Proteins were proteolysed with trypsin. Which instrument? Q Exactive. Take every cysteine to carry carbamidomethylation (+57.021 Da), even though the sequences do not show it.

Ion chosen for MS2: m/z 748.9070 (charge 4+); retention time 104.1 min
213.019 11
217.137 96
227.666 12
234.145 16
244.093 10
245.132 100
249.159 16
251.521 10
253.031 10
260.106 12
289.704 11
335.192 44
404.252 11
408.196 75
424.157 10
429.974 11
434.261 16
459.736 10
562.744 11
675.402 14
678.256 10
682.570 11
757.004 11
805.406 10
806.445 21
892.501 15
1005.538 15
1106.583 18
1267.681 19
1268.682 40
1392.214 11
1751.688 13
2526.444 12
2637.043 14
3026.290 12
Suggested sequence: MIYLPVNRPISAGFLDVTAQMQLVTSK
Probability correct: 90%
Other possibilities: nothing close
Modifications: none
Molecular formula: C135H222N34O38S2
Precursor error: +2.1 ppm
Intensity explained: 60%
Bonds covered: 9 of 26
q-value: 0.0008
Measured neutral mass: 2991.599 Da
Fragment assignments: 217.137 is a2 | 234.145 is y2 | 245.132 is b2 | 260.106 is internal QM | 335.192 is y3 | 408.196 is b3 | 434.261 is y4 | 675.402 is y6 | 806.445 is y7 | 1005.538 is y9 | 1106.583 is y10 | 1267.681 is b11-17